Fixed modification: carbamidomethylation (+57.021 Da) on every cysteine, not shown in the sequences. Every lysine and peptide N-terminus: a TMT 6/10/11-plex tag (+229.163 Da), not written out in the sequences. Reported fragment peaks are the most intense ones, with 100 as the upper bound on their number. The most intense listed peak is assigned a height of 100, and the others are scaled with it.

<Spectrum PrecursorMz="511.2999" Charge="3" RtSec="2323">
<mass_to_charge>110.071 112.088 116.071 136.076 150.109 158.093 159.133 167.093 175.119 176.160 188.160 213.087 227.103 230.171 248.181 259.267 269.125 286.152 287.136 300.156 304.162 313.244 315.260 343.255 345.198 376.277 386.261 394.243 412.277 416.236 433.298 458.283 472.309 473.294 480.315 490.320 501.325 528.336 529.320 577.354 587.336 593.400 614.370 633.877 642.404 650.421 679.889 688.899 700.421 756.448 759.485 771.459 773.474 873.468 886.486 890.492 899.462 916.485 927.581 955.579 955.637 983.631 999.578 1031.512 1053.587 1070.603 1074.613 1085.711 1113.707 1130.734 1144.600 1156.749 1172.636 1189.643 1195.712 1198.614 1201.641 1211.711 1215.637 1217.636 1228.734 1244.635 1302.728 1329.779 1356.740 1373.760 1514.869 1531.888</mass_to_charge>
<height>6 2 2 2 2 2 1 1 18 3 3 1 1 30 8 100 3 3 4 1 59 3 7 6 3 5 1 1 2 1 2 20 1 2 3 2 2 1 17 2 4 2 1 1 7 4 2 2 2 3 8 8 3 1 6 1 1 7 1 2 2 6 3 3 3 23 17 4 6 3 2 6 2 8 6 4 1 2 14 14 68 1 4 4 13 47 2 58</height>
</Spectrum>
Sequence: IDALNKDER
Est. probability: 99%
Modifications: only the fixed ones
Formula: C60[13C]8H116N16[15N]2O21
Calculated monoisotopic mass: 1530.8772 Da
Precursor error: +0.5 ppm
Share of listed intensity explained: 49%
Protein: Glyoxal reductase (yvgN, O32210)
Organism: Bacillus subtilis
Residues the ladder does not order: none
What each peak is: {"112.09": "imm R-NH3", "158.09": "y1-NH3", "175.12": "y1", "230.17": "intact tag", "286.15": "y2-H2O", "287.14": "y2-NH3", "300.16": "int. DAL", "304.16": "y2", "315.26": "a1", "343.26": "b1", "458.28": "b2", "501.33": "a3", "529.32": "b3", "587.34": "int. NKD", "642.40": "b4", "700.42": "int. LNKD", "756.45": "b5", "873.47": "y5-NH3", "890.49": "y5", "1074.61": "y7", "1085.71": "a6", "1113.71": "b6", "1189.64": "y8", "1211.71": "b7-NH3", "1228.73": "b7", "1531.89": "precursor"}

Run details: Sample source (organism): Bacillus subtilis PY79. Sample conditions: strain: PY79; material: mature spores; extract: high pH reversed-phase peptide fraction; fraction: 4. Digest: trypsin. The mass spectrometer was Orbitrap Fusion.